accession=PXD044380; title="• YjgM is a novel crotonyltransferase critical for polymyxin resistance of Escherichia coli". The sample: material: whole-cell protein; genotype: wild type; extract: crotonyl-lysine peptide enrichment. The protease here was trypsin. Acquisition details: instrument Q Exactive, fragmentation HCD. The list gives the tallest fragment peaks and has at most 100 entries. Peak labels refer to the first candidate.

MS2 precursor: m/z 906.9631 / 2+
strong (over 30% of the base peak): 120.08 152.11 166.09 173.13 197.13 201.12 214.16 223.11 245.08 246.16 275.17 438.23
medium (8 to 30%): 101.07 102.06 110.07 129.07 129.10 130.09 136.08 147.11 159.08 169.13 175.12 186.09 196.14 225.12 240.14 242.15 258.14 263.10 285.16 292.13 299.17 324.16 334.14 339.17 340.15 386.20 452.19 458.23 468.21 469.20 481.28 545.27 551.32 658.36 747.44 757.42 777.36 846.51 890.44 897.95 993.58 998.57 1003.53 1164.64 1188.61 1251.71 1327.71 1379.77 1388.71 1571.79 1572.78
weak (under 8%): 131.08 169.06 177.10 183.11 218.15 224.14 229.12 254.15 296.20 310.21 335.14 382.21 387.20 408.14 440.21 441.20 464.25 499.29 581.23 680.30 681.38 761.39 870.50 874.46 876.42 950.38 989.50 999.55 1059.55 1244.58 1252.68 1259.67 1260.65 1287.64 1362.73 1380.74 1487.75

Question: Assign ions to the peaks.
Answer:
- 214.16: a2
- 201.12: y2-NH3
- 438.23: y4
- 120.08: imm F
- 275.17: y3
- 136.08: imm Y
- 747.44: y6
- 1164.64: y10
- 551.32: y5
- 101.07: a1
- 340.15: b3-NH3
- 129.10: y1-H2O
- 225.12: b2-NH3
- 147.11: y1
- 242.15: b2
- 102.06: imm E
- 846.51: y7
- 339.17: b3-H2O
- 993.58: y8
- 1327.71: y11
- 468.21: b4-H2O
- 469.20: b4-NH3
- 258.14: y3-NH3
- 897.95: parent-H2O++
- 292.13: int YGA
- 130.09: y1-NH3
- 950.38: b8-NH3
- 224.14: b2-H2O
- 218.15: y2
- 408.14: int DEY
- 335.14: int YGN

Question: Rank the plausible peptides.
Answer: QIDEYGNFVK[Crotonyl]IYGAK
Match confidence: 0.99
Alternative assignments: none

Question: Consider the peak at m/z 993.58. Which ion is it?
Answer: The ion observed at m/z 993.58 is y8. It represents the last 8 residues (FVKIYGAK), charge 1+.

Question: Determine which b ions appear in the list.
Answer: b2.

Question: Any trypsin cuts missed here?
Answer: It has none.

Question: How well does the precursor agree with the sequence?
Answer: m/z calculated: 906.9620. Resulting error: +1.2 ppm.